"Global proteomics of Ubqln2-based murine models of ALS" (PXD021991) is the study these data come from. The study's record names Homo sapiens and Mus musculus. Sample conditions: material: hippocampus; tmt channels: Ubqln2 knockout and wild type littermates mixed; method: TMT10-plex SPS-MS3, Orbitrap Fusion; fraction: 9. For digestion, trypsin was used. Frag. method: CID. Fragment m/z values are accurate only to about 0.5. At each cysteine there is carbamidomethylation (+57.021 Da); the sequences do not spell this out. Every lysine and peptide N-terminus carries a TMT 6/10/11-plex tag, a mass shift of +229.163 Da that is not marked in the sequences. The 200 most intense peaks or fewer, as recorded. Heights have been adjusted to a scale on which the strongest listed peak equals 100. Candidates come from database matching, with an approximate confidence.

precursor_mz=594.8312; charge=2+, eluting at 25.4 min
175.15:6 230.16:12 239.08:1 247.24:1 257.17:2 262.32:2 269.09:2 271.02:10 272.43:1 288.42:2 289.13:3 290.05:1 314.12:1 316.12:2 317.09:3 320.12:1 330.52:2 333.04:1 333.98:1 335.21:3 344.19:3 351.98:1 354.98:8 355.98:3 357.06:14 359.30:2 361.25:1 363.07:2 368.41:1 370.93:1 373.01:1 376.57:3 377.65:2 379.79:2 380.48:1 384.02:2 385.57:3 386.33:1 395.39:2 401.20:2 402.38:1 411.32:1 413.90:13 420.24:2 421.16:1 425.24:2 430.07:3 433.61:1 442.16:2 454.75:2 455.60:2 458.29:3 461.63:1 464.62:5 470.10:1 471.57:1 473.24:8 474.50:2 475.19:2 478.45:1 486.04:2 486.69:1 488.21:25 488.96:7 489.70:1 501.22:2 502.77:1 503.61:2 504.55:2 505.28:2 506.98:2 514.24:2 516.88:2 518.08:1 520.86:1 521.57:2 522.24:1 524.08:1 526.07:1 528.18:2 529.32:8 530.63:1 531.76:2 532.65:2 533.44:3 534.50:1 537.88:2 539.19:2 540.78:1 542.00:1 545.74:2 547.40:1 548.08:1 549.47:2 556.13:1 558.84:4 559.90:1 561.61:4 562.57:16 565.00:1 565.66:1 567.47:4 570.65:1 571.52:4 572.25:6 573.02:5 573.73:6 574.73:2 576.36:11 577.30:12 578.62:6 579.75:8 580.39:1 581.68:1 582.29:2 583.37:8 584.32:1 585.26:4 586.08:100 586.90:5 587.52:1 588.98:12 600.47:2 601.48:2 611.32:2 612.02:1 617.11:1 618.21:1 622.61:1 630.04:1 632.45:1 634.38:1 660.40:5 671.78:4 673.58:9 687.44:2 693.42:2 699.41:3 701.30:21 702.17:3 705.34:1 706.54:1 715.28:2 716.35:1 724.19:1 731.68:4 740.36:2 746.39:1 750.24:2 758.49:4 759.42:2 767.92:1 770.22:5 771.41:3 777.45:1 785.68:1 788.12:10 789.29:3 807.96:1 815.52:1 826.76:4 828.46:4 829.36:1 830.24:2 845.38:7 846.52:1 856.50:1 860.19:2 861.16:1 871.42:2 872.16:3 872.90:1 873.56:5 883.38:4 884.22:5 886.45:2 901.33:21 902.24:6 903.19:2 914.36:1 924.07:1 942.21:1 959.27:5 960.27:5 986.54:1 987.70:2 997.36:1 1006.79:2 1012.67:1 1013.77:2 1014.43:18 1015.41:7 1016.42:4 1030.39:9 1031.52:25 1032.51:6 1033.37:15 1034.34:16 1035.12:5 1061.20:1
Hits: {"NNNESILR": "99%"}
Precursor error: +1.4 ppm | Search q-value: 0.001 | Protein: Microtubule-associated tumor suppressor candidate 2 homolog (Mtus2, Q3UHD3) | Residues: 24-31 | Taxon: Mus musculus | Residues the ladder does not order: none
Explained peaks:
| m/z | ion |
|---|---|
| 175.15 | y1 +R |
| 401.20 | y3 +IL |
| 488.21 | y4 +S |
| 845.38 | y7 +NNE |
| 344.19 | b1 +N |
| 458.29 | b2 +N |
| 572.25 | b3 +N |
| 701.30 | b4 +E |
| 901.33 | b6 +SI |
| 1014.43 | b7 +L |
| 271.02 | y2-NH3 |
| 357.06 | y6-H2O++ |
| 770.22 | b5-H2O |
| 883.38 | b6-H2O |
| 430.07 | a2 |
| 586.08 | p-H2O++ |
| 702.17 | b4 iso1 |
| 846.52 | y7 iso1 |
| 902.24 | b6 iso1 |
| 1015.41 | b7 iso1 |